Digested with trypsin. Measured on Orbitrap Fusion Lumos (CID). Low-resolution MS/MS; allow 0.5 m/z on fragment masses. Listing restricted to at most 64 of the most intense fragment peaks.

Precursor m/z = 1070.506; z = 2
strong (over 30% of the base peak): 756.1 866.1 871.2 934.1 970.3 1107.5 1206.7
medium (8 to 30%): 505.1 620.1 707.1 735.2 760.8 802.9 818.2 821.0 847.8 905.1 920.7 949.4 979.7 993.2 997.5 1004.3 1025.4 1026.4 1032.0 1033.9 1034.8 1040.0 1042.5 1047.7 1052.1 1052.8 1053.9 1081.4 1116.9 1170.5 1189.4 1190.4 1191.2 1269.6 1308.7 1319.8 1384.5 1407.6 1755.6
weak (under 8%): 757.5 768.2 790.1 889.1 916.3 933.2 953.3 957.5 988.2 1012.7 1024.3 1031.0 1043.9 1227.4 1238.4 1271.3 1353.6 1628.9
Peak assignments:
* 505.1 = b3
* 620.1 = b4
* 707.1 = b5
* 756.1 = y7
* 760.8 = y14²⁺
* 818.2 = y15²⁺
* 821.0 = b6
* 871.2 = y8
* 916.3 = b7-H2O
* 934.1 = b7
* 953.3 = y9-NH3
* 970.3 = y9
* 1107.5 = y10
* 1170.5 = b9
* 1189.4 = y11-NH3
* 1206.7 = y11
* 1269.6 = b10
* 1319.8 = y12
* 1384.5 = b11
* 1755.6 = b15
Possible sequences: {"C(nem)FEDSNIVHVDGSINPLR": 0.99}
Modified residues: N-ethylmaleimide on C1; Chemical formula: C92H142N26O31S; Monoisotopic mass: 2139.0055 Da; Intensity explained: 53%; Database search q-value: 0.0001; Neutral mass: 2138.997 Da; Residues whose order the peaks leave open: C1-E3, G12-N15, P16-R18